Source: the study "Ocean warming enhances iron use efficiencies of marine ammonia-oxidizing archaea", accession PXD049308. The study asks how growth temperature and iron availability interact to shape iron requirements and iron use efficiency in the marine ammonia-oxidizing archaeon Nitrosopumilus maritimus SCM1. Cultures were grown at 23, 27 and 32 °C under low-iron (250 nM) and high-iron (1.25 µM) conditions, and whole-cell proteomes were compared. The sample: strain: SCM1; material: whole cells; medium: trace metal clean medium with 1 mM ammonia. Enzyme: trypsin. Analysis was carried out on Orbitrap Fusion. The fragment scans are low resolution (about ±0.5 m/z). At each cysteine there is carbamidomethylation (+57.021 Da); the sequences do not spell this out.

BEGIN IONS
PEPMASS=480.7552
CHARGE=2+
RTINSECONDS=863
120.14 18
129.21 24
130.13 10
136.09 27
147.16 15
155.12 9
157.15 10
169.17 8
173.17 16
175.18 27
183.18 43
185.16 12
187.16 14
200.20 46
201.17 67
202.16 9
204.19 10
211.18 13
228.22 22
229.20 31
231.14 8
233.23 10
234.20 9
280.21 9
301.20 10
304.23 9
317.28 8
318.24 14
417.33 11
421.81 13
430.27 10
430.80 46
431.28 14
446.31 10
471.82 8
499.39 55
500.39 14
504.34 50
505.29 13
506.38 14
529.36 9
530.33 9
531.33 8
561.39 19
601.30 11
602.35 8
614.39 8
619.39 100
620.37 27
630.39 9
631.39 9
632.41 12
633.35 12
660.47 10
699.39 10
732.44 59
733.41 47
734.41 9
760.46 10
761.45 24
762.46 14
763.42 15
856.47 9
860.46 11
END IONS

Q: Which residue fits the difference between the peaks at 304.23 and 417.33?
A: Observed difference: 113.10. Matching residue: leucine or isoleucine (L/I). Residue mass: 113.08.

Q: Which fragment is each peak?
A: 175.18 y1 +R | 304.23 y2 +E | 417.33 y3 +L | 504.34 y4 +S | 619.39 y5 +D | 732.44 y6 +I | 229.20 b2 +EV | 157.15 y1-H2O | 601.30 y5-H2O | 211.18 b2-H2O | 201.17 a2 | 471.82 p-H2O 2+ | 505.29 y4 13C | 620.37 y5 13C

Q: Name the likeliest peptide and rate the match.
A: EVIDSLER (confidence 0.99)